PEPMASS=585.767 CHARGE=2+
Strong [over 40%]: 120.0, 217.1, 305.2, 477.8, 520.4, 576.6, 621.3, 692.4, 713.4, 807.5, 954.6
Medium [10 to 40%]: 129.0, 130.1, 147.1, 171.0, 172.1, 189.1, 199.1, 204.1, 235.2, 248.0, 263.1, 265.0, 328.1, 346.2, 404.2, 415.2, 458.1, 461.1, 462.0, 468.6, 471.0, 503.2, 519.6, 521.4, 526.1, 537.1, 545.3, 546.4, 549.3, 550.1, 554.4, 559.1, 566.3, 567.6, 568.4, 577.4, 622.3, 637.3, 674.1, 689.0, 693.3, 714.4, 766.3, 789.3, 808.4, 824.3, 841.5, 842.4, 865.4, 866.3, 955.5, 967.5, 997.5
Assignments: 147.1 = y(1) +K, 520.4 = y(5), 621.3 = y(6) +T, 692.4 = y(7) +A, 807.5 = y(8) +D, 954.6 = y(9) +F, 477.8 = y(9)²⁺, 217.1 = b(2) +ES, 199.1 = b(2)-H2O, 346.2 = b(3)-H2O, 461.1 = b(4)-H2O, 189.1 = a(2), 576.6 = p-H2O²⁺, 120.0 = imm. F, 462.0 = b(4)-H2O M+1, 521.4 = y(5) M+1, 622.3 = y(6) M+1, 693.3 = y(7) M+1, 808.4 = y(8) M+1, 955.5 = y(9) M+1
ID: ESFDATGNTTK (99%)
Chemical formula: C48H75N13O21; Backbone bonds with an ion: 6 of 10; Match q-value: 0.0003; Organism: Ruminiclostridium cellulolyticum; Precursor neutral mass: 1169.519 Da

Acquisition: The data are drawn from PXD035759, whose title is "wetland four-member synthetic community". Sample conditions: organism: Ruminiclostridium cellulolyticum + Desulfovibrio vulgaris + Methanospirillum hungatei + Methanosaeta concilii; strain: H10 + Hildenborough + JF-1 + GP6; material: cells (quad-culture cell pellet); medium: modified VM medium with 10 g/L cellulose. The proteins were cleaved with trypsin. These are HCD spectra acquired on LTQ Orbitrap Elite. Fragments were measured at unit resolution, so match them within 0.5 m/z.